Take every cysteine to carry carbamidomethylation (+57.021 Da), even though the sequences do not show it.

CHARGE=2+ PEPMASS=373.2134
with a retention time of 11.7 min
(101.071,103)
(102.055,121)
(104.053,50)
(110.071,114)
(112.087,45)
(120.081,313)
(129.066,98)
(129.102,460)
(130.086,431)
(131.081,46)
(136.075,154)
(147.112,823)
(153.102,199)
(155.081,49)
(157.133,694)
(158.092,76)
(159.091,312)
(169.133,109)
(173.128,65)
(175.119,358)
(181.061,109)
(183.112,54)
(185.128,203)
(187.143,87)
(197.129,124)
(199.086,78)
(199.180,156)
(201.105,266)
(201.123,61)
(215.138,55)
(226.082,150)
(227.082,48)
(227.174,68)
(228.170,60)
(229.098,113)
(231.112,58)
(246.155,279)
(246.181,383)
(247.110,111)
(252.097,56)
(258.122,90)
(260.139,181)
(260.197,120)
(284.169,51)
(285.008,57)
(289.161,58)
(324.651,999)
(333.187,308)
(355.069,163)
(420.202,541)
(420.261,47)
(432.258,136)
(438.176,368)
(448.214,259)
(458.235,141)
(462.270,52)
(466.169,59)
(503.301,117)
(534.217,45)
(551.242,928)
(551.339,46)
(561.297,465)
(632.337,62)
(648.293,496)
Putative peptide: AILDASR, 60% / another sequence or form, 40%
What each peak is: R-NH3 immonium = 112.087 | a2 = 157.133 | y1-NH3 = 158.092 | y1 = 175.119 | b2 = 185.128 | y3 = 333.187 | y4 = 448.214 | y5 = 561.297

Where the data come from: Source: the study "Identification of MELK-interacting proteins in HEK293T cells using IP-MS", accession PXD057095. Source organism: Homo sapiens. Digestion enzyme: trypsin. Instrument = Q Exactive HF; fragmentation = HCD.